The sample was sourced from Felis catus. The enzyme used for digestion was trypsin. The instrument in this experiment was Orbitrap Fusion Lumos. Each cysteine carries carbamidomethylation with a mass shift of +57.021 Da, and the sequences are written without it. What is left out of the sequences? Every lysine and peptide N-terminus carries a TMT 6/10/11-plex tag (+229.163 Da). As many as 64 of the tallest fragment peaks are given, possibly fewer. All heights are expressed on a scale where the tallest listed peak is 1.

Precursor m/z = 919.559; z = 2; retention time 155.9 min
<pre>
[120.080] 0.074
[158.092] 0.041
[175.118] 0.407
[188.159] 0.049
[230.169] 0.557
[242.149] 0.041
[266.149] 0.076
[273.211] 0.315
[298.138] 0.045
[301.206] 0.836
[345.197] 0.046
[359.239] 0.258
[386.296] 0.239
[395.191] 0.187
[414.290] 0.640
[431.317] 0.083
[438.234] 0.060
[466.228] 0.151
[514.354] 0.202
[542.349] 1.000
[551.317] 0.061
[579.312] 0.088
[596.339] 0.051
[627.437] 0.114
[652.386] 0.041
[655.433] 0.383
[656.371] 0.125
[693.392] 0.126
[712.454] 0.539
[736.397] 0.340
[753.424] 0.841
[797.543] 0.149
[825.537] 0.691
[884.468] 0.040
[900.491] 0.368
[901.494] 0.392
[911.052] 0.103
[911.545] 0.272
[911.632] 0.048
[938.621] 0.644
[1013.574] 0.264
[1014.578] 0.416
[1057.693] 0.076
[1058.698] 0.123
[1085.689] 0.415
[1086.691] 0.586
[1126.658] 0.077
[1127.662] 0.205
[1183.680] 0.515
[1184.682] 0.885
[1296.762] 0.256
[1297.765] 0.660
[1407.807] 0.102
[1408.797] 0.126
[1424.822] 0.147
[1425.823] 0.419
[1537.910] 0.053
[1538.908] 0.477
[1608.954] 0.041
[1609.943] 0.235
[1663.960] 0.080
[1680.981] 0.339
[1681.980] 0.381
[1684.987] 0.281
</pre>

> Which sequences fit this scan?
* ALQLGLLFPPAEALR - firm, 99%

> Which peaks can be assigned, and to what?
  120.080 immonium F
  158.092 y1-17
  175.118 y1
  230.169 whole tag
  242.149 internal LQ
  266.149 internal PPA
  273.211 a1
  298.138 internal PAE
  301.206 b1
  359.239 y3
  386.296 a2
  395.191 internal PPAE
  414.290 b2
  466.228 internal PPAEA
  514.354 a3
  542.349 b3
  579.312 internal PPAEAL
  627.437 a4
  655.433 b4
  656.371 y6
  712.454 b5
  736.397 y7-17
  753.424 y7
  797.543 a6
  825.537 b6
  900.491 y8
  901.494 y8 13C
  938.621 b7
  1013.574 y9
  1057.693 a8
  1085.689 b8
  1126.658 y10
  1183.680 y11
  1296.762 y12
  1407.807 y13-17
  1424.822 y13
  1537.910 y14

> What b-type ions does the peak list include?
b1, b2, b3, b4, b5, b6, b7 and b8.

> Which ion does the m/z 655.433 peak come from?
m/z 655.433 = b4; the first 4 residues (ALQL), charge 1+.

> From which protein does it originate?
Enoyl-CoA delta isomerase 1 (ECI1, A0ABI7WFY7), residues 335 to 349.

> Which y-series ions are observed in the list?
y1, y3, y6, y7, y8, y9, y10, y11, y12, y13 and y14.